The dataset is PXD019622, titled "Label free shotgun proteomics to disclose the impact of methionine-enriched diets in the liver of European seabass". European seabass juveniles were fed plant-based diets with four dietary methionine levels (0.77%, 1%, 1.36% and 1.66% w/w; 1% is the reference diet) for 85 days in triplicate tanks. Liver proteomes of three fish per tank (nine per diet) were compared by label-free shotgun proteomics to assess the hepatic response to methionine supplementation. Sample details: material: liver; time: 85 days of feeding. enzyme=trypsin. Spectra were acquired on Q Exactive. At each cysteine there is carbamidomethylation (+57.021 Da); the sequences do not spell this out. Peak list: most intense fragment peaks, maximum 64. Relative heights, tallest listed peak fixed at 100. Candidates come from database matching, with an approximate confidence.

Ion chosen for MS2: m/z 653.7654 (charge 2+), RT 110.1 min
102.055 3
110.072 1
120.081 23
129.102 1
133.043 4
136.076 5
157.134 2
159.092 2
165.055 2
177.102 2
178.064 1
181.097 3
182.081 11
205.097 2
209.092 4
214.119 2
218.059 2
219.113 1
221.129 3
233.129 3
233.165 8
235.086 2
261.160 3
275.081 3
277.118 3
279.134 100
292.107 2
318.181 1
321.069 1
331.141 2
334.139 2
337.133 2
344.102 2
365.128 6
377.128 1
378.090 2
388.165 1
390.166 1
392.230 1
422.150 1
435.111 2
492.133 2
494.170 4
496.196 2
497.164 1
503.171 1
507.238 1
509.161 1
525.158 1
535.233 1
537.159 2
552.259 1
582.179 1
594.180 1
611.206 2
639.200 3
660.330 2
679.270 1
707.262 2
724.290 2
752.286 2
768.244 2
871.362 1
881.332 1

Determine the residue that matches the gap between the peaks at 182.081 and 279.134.
The two peaks differ by 97.053; this matches proline (P), residue mass 97.053.

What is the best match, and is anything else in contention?
FIGGCCGFEPY [very strong]

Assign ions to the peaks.
182.081 -> y1; 279.134 -> y2; 261.160 -> b2; 318.181 -> b3; 535.233 -> b5; 752.286 -> b7; 390.166 -> y3-H2O; 233.165 -> a2; 507.238 -> a5; 724.290 -> a7; 177.102 -> internal GF-CO; 205.097 -> internal GF; 218.059 -> internal GC; 275.081 -> internal GGC; 277.118 -> internal FE; 321.069 -> internal CC; 334.139 -> internal GFE; 365.128 -> internal CGF; 378.090 -> internal GCC; 388.165 -> internal IGGC; 435.111 -> internal GGCC; 494.170 -> internal CGFE; 525.158 -> internal CCGF; 102.055 -> imm. E; 120.081 -> imm. F; 133.043 -> imm. C(cam); 136.076 -> imm. Y

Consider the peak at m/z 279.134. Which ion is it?
Ion y2 is the peak at m/z 279.134: the last 2 residues (PY), charge 1+.

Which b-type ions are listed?
b2, b3, b5 and b7.

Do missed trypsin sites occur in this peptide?
No missed sites.